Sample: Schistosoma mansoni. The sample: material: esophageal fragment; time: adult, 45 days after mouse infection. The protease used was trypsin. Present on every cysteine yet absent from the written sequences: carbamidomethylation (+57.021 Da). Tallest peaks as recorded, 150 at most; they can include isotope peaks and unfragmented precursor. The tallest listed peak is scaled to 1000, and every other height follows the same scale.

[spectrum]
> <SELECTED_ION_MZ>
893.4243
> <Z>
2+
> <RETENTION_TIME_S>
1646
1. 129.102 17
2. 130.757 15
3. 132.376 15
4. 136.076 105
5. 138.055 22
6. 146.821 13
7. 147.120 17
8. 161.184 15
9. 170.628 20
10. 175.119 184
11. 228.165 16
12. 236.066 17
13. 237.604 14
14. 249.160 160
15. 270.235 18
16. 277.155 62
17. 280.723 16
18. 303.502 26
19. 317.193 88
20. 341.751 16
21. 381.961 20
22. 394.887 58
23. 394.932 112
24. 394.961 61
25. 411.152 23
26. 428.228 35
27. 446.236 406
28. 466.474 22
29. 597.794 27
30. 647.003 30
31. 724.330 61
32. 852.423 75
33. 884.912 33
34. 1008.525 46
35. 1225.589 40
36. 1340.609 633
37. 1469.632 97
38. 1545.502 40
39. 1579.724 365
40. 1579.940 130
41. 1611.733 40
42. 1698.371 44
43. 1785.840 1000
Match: YIAEDADRKYDEAAR
Chance of being right: 99%
PTMs: none
Chemical formula: C76H116N22O28
Precursor mass error: +0.6 ppm
Explained intensity: 70%
Cleavages seen: 9 of 14
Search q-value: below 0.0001
Measured neutral mass: 1784.834 Da
What each peak is: 1785.840 = precursor; 1340.609 = b11; 446.236 = y4; 175.119 = y1; 249.160 = a2; 136.076 = Y immonium; 317.193 = y3; 852.423 = y7; 277.155 = b2; 724.330 = y6; 1008.525 = y8; 1611.733 = b14; 1225.589 = b10; 428.228 = y4-H2O; 884.912 = precursor-NH3++; 597.794 = y10++